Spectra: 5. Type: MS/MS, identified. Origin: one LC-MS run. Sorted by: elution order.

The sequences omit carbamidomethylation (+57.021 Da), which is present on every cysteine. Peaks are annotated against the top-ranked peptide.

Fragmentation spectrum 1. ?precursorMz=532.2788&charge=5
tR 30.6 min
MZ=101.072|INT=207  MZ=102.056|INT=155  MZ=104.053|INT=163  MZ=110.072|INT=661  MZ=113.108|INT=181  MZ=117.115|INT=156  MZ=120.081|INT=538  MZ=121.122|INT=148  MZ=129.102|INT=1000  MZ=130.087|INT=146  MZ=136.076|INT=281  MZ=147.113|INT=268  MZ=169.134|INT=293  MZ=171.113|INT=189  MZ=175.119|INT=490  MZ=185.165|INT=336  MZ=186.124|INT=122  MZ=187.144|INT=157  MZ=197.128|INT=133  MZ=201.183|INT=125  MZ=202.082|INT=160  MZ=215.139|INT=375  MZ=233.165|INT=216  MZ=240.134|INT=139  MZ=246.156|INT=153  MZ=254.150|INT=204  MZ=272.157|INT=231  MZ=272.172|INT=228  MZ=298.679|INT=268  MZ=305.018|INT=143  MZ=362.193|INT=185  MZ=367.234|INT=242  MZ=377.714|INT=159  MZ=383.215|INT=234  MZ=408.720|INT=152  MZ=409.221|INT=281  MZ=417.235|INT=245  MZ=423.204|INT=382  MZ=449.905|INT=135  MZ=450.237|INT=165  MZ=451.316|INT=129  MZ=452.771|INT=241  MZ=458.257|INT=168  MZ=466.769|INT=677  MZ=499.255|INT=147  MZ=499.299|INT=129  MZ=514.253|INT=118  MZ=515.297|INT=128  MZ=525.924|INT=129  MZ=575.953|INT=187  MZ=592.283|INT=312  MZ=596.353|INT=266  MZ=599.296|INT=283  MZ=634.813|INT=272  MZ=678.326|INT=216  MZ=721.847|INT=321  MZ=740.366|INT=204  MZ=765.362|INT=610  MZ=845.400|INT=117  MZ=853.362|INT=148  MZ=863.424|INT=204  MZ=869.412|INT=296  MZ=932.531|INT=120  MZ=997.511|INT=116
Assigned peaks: 466.769 b9++ | 110.072 Imm-H | 765.362 y14++ | 175.119 y1+ | 721.847 y13++ | 592.283 PGHSNV internal | 869.412 y7+ | 599.296 y10++ | 634.813 y11++ | 417.235 b8++ | 367.234 IVPG internal | 383.215 y3+ | 678.326 y12++ | 863.424 y16++ | 740.366 y6+ | 254.150 VPG internal | 575.953 y16+++ | 458.257 b9-NH3++ | 102.056 Imm-E | 246.156 y2+ | 408.720 b8-NH3++ | 499.255 y8++ | 515.297 b10++ | 932.531 b9+ | 997.511 y8+
Interpretation: KIVPGHSNVPVSSSAAEKEEEVHAR
ID confidence: firm, 99%
Mass error: +0.3 ppm | Backbone bonds with an ion: 14 of 24 | Observed mass: 2656.358 Da

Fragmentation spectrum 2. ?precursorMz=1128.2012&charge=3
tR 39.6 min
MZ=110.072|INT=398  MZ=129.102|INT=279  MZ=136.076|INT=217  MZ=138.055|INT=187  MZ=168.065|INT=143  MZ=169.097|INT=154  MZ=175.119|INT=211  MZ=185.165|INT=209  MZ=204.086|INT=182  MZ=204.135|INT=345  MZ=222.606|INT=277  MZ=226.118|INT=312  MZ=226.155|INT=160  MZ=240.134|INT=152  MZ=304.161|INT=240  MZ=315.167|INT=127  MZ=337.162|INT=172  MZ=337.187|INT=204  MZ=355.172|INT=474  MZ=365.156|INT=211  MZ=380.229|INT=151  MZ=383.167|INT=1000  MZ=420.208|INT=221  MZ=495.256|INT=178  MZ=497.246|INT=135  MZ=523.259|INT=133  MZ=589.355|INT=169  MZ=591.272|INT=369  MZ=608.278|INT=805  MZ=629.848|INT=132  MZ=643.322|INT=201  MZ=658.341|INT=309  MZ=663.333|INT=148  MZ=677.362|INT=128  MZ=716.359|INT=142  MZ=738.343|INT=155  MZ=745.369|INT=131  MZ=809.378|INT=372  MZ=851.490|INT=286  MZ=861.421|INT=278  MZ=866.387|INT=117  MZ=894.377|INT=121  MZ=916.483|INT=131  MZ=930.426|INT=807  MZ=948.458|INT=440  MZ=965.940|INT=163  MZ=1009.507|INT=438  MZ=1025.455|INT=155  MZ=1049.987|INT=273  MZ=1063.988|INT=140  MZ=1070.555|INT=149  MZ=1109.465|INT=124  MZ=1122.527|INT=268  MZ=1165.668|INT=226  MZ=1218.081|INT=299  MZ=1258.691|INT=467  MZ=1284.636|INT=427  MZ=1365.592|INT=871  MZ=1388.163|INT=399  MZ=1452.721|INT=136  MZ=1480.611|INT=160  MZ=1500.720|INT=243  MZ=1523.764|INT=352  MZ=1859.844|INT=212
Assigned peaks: 383.167 b4+ | 1365.592 y14+ | 930.426 y19++ | 608.278 b6+ | 355.172 a4+ | 948.458 b10+ | 1009.507 b22++ | 1284.636 b14+ | 1388.163 y30++ | 110.072 Imm-H | 809.378 y8+ | 591.272 y6+ | 1523.764 b17+ | 204.135 y2+ | 226.118 PQ internal | 1218.081 y26++ | 129.102 y1-H2O+ | 861.421 b9+ | 1049.987 y22++ | 1122.527 precursor-NH3+++ | 1500.720 y32++ | 420.208 y4+ | 1859.844 y19+ | 365.156 b4-H2O+ | 337.187 PPAA internal | 495.256 PGPKD internal | 965.940 y20++ | 1480.611 y15+ | 226.155 PK internal | 738.343 y7+ | 1025.455 y10+ | 169.097 PA internal | 240.134 PAA internal | 380.229 PGPK internal | 1452.721 b16+ | 523.259 b11++ | 315.167 y3-H2O+
Interpretation: GSTHPQPGVSPPAAPAAPGPKDGPGETDAFGNSEGK
ID confidence: good, 90%
Mass error: -1.3 ppm | Backbone bonds with an ion: 16 of 35 | Observed mass: 3381.582 Da

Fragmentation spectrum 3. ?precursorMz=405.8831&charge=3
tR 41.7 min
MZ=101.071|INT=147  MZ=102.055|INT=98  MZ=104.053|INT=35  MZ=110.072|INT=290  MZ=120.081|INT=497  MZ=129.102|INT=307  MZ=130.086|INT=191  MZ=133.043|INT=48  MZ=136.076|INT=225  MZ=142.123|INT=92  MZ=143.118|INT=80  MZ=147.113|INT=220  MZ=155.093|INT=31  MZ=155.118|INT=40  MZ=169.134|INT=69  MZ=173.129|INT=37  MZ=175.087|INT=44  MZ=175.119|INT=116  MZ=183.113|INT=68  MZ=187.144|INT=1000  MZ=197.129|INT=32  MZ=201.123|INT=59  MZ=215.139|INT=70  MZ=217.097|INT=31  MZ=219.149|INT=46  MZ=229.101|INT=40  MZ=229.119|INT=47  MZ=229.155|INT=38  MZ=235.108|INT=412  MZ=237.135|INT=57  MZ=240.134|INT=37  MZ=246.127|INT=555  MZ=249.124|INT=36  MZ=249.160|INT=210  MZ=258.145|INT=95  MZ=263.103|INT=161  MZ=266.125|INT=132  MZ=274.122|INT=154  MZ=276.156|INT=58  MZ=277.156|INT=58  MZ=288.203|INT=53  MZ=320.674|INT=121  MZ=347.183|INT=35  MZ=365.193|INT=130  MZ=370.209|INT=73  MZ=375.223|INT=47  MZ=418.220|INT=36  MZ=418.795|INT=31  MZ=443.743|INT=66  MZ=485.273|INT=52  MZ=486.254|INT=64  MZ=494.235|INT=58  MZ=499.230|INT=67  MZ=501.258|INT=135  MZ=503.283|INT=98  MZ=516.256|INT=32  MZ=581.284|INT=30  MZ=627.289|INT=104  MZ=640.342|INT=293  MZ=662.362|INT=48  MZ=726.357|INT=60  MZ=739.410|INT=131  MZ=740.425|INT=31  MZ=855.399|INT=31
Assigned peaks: 187.144 a2+ | 120.081 Imm-F | 235.108 DF-CO internal | 129.102 y1-H2O+ | 640.342 y5+ | 110.072 Imm-H | 147.113 y1+ | 130.086 y1-NH3+ | 263.103 DF internal | 101.071 Imm-Q | 501.258 y8++ | 266.125 HQ internal | 739.410 y6+ | 365.193 VHQ internal | 320.674 y5++ | 102.055 Imm-E | 503.283 y4+ | 258.145 y2-H2O+ | 370.209 y6++ | 215.139 b2+ | 499.230 DFVH internal | 443.743 y7++ | 486.254 y4-NH3+ | 201.123 ID-CO internal | 494.235 HQVE internal | 276.156 y2+ | 237.135 VH internal | 485.273 y4-H2O+ | 229.119 ID internal | 375.223 y3+ | 197.129 b2-H2O+
Interpretation: TIDFVHQVEK
ID confidence: firm, 99%
Mass error: -1.7 ppm | Backbone bonds with an ion: 8 of 9 | Observed mass: 1214.627 Da

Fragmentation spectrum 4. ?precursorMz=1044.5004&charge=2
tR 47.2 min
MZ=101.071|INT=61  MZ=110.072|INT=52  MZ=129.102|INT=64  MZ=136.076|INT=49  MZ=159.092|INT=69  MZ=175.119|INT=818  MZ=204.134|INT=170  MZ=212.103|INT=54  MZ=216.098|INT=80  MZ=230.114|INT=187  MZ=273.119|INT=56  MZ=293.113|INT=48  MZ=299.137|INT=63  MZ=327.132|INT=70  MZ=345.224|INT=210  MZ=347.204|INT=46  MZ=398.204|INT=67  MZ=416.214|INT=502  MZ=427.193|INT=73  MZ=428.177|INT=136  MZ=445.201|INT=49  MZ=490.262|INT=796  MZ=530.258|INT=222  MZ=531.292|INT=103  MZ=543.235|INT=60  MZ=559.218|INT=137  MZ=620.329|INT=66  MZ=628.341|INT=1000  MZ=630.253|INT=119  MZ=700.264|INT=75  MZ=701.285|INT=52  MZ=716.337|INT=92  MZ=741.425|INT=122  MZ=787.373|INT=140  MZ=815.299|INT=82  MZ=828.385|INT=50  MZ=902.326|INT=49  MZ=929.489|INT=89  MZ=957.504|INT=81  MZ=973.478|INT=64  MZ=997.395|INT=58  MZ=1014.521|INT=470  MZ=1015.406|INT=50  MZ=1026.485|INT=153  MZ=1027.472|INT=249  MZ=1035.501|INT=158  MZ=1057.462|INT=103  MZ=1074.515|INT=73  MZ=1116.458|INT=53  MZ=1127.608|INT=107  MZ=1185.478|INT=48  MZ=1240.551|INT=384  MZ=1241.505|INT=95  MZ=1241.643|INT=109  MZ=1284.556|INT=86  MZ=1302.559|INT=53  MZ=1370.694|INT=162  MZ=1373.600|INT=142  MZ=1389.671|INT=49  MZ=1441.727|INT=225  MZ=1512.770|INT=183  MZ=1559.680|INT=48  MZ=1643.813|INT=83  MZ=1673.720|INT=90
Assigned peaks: 628.341 y6+ | 175.119 y1+ | 1014.521 y10+ | 1441.727 y14+ | 230.114 b2+ | 1512.770 y15+ | 1370.694 y13+ | 1035.501 precursor-H2O++ | 559.218 b5-NH3+ | 428.177 b4-NH3+ | 741.425 y7+ | 630.253 b6-NH3+ | 1241.643 y12+ | 1127.608 y11+ | 531.292 y5+ | 1057.462 b10-NH3+ | 1643.813 y16+ | 957.504 y9+ | 216.098 SQ internal | 427.193 b4-H2O+ | 299.137 b3-H2O+ | 101.071 a1+ | 212.103 b2-H2O+ | 701.285 b7-NH3+ | 445.201 b4+ | 347.204 y3+
Interpretation: QTSQMAAENIGSELPPSATR
ID confidence: firm, 99%
Mass error: -4.3 ppm | Backbone bonds with an ion: 14 of 19 | Observed mass: 2086.986 Da

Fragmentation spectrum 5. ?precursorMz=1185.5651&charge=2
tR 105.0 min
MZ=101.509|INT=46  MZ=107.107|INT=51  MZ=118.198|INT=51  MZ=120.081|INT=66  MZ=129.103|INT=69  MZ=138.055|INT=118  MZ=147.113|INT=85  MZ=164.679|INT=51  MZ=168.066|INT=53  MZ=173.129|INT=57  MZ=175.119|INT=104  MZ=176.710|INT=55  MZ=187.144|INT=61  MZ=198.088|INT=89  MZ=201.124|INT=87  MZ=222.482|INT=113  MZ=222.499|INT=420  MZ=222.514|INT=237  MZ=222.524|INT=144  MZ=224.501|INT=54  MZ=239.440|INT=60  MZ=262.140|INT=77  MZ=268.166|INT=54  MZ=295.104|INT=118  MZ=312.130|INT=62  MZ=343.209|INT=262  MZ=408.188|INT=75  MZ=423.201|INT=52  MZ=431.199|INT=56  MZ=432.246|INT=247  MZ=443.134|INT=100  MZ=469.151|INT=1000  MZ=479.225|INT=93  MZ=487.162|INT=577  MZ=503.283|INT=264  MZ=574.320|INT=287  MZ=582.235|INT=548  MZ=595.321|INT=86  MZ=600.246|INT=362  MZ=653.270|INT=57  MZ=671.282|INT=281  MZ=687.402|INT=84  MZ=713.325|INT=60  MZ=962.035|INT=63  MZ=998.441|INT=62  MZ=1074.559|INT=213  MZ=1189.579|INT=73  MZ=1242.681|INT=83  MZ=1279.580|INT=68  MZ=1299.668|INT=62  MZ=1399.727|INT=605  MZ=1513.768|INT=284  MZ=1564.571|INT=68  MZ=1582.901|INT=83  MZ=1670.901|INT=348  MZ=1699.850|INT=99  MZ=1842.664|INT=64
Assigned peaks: 469.151 b4-H2O+ | 1399.727 y13+ | 487.162 b4+ | 582.235 b5-H2O+ | 600.246 b5+ | 574.320 y6+ | 1513.768 y14+ | 671.282 b6+ | 503.283 y5+ | 432.246 y4+ | 1074.559 y10+ | 1699.850 y15+ | 147.113 y1+ | 687.402 y7+ | 262.140 y2+ | 1189.579 y11+ | 129.103 y1-H2O+ | 713.325 PLDSNW internal | 653.270 b6-H2O+
Interpretation: (pyro)-QCNTLAWNPLDSNWLAAGLDK
ID confidence: firm, 99%
Mass error: +1.9 ppm | Backbone bonds with an ion: 13 of 20 | Observed mass: 2369.116 Da

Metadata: The sample was prepared from Homo sapiens. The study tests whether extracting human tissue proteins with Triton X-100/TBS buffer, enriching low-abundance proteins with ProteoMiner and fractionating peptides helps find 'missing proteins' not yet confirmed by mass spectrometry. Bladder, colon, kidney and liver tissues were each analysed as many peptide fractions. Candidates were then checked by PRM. Sample details: material: kidney tissue; method: LC-MS/MS, Q Exactive HF. Peptides were produced with trypsin as the protease. Fragmentation method: HCD.